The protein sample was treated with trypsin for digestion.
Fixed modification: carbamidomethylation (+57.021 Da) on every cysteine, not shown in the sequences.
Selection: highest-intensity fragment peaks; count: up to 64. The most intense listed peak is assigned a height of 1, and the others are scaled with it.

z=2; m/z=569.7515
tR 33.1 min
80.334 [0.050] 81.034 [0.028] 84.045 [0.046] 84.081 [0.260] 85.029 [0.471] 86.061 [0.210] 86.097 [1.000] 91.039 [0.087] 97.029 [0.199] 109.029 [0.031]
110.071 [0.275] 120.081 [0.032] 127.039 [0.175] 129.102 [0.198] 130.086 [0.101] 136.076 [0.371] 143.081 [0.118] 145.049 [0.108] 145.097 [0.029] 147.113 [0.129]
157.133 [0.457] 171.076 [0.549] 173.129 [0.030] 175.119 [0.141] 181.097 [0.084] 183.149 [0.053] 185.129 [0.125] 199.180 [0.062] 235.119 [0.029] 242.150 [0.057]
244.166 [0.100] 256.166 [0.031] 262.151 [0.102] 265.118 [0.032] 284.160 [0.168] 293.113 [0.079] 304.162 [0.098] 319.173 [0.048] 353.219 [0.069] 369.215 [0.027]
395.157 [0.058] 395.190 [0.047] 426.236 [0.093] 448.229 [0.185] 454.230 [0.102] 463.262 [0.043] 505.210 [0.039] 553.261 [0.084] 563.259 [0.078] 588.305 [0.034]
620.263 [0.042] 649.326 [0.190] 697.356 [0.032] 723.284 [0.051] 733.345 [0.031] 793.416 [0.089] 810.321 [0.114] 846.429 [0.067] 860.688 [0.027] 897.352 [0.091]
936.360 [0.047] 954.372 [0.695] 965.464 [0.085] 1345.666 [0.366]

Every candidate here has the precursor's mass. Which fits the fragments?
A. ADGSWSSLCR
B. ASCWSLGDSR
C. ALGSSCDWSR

C, peptide ALGSSCDWSR. How many b and y ions match? 2 for A, 2 for B and 10 for C.

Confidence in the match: near certain, 99%
Labelled peaks:
86.097 imm. L/I
157.133 a2
175.119 y1
185.129 b2
242.150 b3
262.151 y2
448.229 y3
563.259 y4
723.284 y5
810.321 y6
897.352 y7
936.360 y8-18
954.372 y8